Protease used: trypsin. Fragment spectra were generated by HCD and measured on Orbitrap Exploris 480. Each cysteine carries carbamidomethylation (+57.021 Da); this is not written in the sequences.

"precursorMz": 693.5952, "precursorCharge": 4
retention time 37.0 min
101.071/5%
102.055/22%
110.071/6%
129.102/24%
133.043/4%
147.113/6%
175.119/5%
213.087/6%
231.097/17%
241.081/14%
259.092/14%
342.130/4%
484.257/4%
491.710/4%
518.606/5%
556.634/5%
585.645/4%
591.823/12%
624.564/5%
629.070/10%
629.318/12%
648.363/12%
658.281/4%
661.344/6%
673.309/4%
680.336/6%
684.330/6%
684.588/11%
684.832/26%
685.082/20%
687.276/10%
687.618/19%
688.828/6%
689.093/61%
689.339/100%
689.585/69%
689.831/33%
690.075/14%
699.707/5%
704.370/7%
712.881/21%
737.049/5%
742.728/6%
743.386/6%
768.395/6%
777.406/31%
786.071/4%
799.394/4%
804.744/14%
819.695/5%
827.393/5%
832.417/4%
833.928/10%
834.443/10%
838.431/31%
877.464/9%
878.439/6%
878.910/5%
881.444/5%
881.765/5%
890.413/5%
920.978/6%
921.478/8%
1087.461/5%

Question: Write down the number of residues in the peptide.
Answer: Number of residues: 24.

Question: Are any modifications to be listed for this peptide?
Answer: Negative.

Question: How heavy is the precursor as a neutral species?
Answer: Taking the proton mass 1.00728 off the m/z and then multiplying by 4 gives 2770.352 Da.

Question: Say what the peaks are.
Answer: 147.113: y1+, 484.257: y8++, 591.823: y10++, 648.363: y11++, 712.881: y12++, 777.406: y13++, 518.606: y13+++, 877.464: y15++, 920.978: y16++, 699.707: y18+++, 742.728: y19+++, 804.744: y21+++, 838.431: y22+++, 629.070: y22++++, 881.444: y23+++, 259.092: b2+, 129.102: y1-H2O+, 704.370: y12-NH3++, 768.395: y13-H2O++, 241.081: b2-H2O+, 342.130: b3-H2O+, 1087.461: b10-H2O+, 102.055: a1+, 231.097: a2+, 689.093: prec-H2O++++, 689.339: prec-NH3++++, 101.071: Imm-Q, 110.071: Imm-H, 629.318: y22++++ isotope, 689.585: prec-NH3++++ isotope, 689.831: prec-NH3++++ 2nd isotope, 921.478: y16++ isotope

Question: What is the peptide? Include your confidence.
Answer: EETGEEKQSSLEEISKHRAEAQQK (0.90)